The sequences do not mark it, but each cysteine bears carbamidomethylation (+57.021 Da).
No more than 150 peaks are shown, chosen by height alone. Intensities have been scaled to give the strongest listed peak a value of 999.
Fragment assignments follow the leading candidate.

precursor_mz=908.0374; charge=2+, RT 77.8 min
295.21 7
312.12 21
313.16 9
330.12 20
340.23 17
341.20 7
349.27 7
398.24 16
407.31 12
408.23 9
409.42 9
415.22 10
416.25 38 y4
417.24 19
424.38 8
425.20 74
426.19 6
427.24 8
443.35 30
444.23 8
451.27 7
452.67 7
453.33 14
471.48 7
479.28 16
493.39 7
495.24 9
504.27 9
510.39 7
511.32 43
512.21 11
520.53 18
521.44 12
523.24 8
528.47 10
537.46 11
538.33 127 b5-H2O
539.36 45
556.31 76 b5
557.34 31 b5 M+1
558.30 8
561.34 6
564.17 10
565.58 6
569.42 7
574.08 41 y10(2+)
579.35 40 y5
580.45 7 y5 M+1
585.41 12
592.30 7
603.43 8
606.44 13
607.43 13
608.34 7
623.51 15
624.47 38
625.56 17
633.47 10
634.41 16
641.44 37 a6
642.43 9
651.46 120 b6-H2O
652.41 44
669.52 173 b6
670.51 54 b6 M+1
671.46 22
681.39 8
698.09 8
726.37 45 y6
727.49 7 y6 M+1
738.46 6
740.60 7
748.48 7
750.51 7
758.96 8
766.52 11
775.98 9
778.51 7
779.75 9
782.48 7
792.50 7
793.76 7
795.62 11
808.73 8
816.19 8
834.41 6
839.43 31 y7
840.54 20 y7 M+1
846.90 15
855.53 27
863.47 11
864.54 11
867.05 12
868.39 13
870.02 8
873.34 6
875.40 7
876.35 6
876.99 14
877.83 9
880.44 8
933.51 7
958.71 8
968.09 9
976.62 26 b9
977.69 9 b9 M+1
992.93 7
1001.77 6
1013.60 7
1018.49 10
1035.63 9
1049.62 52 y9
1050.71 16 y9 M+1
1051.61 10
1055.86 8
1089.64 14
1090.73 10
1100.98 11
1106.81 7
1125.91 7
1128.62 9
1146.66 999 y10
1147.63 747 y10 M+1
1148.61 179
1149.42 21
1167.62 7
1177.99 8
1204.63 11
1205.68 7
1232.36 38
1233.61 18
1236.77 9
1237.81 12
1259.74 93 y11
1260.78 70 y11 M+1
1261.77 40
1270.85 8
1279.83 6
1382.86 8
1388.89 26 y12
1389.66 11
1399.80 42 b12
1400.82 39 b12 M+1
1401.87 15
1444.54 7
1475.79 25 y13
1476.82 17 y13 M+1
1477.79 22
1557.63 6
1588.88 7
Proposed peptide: LLLSELPPILFYPATK
P(correct): 99%
Competing matches: none in contention
PTMs: none | Chemical formula: C90H143N17O22 | Calculated mass: 1814.0594 Da | Precursor error: +0.5 ppm | Share of listed intensity explained: 64% | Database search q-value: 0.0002 | Order not shown by the fragments: P8-I9, P13-K16

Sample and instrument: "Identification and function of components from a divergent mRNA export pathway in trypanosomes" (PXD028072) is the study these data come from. The sample was obtained from Trypanosoma cruzi Dm28c. Conditions of this sample: strain: Dm28c; genotype: wild type. The digesting enzyme was trypsin. The mass spectrometer used for acquisition was LTQ Orbitrap XL ETD. MS2 resolution: low (0.5 m/z tolerance).